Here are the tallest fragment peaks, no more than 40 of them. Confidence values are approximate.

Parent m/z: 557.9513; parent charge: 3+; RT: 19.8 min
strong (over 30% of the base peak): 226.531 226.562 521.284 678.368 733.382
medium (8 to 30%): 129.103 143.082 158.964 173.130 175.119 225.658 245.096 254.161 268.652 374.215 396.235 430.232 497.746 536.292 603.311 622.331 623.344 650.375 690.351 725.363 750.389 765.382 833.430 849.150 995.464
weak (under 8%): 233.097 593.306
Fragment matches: 175.119 y1, 374.215 y4, 521.284 y5, 622.331 y6, 750.389 y7, 497.746 y9²⁺, 765.382 y14²⁺, 143.082 b2, 396.235 b4, 678.368 b7, 833.430 y8-CH4SO, 733.382 y14-CH4SO²⁺, 650.375 a7, 536.292 int(PRPGQ)
Likeliest peptide: AAPRPGQPM(ox)QTFGAAR (prob. 0.99)
Modified residues: oxidation on M9
Theoretical neutral mass: 1670.8311 Da
Explained intensity: 52%
Cleavages seen: 8 of 15
Observed mass: 1670.832 Da

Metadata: Sample source (organism): Fomitopsis pinicola. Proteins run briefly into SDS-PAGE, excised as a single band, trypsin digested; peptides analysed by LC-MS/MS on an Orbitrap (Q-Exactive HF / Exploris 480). Enzymatic digestion was performed using trypsin. The measurements were made on Orbitrap Exploris 480.